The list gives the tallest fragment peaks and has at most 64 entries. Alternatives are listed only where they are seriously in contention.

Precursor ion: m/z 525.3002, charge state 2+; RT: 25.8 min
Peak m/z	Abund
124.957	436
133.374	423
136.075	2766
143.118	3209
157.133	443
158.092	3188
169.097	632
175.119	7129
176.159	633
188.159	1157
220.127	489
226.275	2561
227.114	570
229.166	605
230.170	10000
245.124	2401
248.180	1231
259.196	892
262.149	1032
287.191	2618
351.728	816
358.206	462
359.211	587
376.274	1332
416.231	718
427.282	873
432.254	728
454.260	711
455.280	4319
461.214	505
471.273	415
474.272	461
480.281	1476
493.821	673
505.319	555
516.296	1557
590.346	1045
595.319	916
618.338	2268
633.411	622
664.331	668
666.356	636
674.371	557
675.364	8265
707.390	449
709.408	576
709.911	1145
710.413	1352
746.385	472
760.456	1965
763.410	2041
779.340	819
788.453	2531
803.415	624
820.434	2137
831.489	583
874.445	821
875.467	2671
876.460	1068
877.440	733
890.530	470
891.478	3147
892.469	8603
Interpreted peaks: Imm-Y = 136.075; y(1)-NH3+ = 158.092; int. PA = 169.097; y(1)+ = 175.119; intact tag = 230.170; y(2)-NH3+ = 245.124; a(1)+ = 259.196; y(2)+ = 262.149; b(1)+ = 287.191; y(3)-NH3+ = 358.206; a(3)+ = 427.282; y(4)+ = 432.254; b(3)+ = 455.280; prec-H2O++ = 516.296; a(4)+ = 590.346; y(5)+ = 595.319; b(4)+ = 618.338; y(6)+ = 666.356; b(5)+ = 675.364; y(7)-NH3+ = 746.385; a(6)+ = 760.456; y(7)+ = 763.410; b(6)+ = 788.453
ID: [TMT6plex]-GPAYGLSR - near certain, 99%
Mods: a TMT 6/10/11-plex tag on the N-terminus | Elemental formula: C44[13C]4H77N12[15N]O13 | Calculated monoisotopic mass: 1048.5868 Da | Matched intensity: 56% | Bond coverage: 7 of 7 | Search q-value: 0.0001 | Protein match: Transgelin-2 (TAGLN2, P37802) | Order not shown by the fragments: none

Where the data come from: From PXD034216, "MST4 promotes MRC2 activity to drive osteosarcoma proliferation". Origin (species): Homo sapiens. Recorded for this sample: strain: SaOS-2; material: osteosarcoma cells; tmt mix: MST4 overexpression and empty vector control, three replicates each. The digesting enzyme was trypsin. Acquired on Orbitrap Fusion with HCD.